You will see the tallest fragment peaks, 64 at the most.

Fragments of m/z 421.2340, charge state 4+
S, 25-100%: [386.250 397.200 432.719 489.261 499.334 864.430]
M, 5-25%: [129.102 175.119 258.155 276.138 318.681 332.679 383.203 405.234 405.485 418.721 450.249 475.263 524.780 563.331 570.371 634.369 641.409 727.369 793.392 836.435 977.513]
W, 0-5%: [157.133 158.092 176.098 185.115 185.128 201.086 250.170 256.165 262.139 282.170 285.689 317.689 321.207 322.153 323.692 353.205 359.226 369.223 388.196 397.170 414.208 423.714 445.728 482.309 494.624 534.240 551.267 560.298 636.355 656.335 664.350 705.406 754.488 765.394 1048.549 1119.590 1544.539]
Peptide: HGRAEIEALAALKM[Oxidation]R
Match confidence: confident
Monoisotopic mass: 1680.9094 Da
Mass error: -1.5 ppm
Backbone bonds with an ion: 11 of 14
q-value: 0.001
Protein match: Kinesin-like protein KIF1C (KIF1C, O43896)
Position in protein: 766-780
Protein's organism: Homo sapiens
Observed mass: 1680.907 Da
Assigned peaks: 175.12: y1+, 322.15: y2+, 450.25: y3+, 563.33: y4+, 282.17: y4++, 634.37: y5+, 317.69: y5++, 705.41: y6+, 353.21: y6++, 176.10: b3++, 551.27: b5+, 276.14: b5++, 664.35: b6+, 332.68: b6++, 793.39: b7+, 397.20: b7++, 864.43: b8+, 432.72: b8++, 977.51: b9+, 489.26: b9++, 1048.55: b10+, 524.78: b10++, 1119.59: b11+, 560.30: b11++, 158.09: y1-NH3+, 258.16: y2-CH4SO+, 386.25: y3-CH4SO+, 499.33: y4-CH4SO+, 250.17: y4-CH4SO++, 570.37: y5-CH4SO+, 285.69: y5-CH4SO++, 641.41: y6-CH4SO+, 321.21: y6-CH4SO++, 754.49: y7-CH4SO+, 534.24: b5-NH3+, 388.20: b7-H2O++, 423.71: b8-H2O++, 636.36: a6+, 765.39: a7+, 836.44: a8+, 405.23: prec-CH4SO++++, 157.13: internal AL-CO, 185.13: internal AL, 201.09: internal AE, 256.17: internal ALA, 414.21: internal GRAE, 405.49: prec-CH4SO++++ M+1

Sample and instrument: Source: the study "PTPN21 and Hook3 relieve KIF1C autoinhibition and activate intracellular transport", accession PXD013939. The sample comes from Homo sapiens. Experimental condition: material: purified recombinant KIF1C-GFP; treatment: none (KIF1C alone); salt: 150 mM NaCl. Digestion enzyme: trypsin. Mass spectrometer: Orbitrap Fusion.